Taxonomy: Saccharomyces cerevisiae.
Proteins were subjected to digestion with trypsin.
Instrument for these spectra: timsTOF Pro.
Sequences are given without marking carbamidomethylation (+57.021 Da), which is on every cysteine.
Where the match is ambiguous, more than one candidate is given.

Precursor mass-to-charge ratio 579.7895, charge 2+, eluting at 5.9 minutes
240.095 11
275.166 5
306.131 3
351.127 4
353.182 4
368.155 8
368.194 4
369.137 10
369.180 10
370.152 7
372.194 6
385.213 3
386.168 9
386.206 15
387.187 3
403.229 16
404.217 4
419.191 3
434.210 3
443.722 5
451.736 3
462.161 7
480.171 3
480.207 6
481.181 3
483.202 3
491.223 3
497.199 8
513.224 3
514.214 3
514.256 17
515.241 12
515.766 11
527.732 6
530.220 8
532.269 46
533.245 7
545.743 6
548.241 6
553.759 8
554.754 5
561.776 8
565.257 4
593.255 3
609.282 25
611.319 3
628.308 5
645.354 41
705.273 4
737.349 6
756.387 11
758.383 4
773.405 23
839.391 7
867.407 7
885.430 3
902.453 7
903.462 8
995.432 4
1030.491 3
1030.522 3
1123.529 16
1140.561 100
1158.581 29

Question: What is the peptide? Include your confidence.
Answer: QQEQLEQQK
Confidence: secure

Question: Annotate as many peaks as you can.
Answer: 532.269 -> y4; 645.354 -> y5; 773.405 -> y6; 514.256 -> y4-H2O; 403.229 -> y3; 386.206 -> y3-NH3; 515.241 -> y4-NH3; 515.766 -> y8²⁺; 756.387 -> y6-NH3; 240.095 -> b2-NH3; 369.137 -> b3-NH3; 386.168 -> b3; 497.199 -> b4-NH3; 368.155 -> b3-H2O; 903.462 -> y7 13C; 902.453 -> y7; 275.166 -> y2; 995.432 -> b8-NH3; 885.430 -> y7-NH3; 451.736 -> y7²⁺; 1030.522 -> y8

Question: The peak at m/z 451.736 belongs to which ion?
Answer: The ion y7²⁺ gives the peak at m/z 451.736; it corresponds to the last 7 residues (EQLEQQK), charge 2+.

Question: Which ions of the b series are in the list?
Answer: b3.

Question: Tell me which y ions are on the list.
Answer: y2, y3, y4, y5, y6, y7 and y8.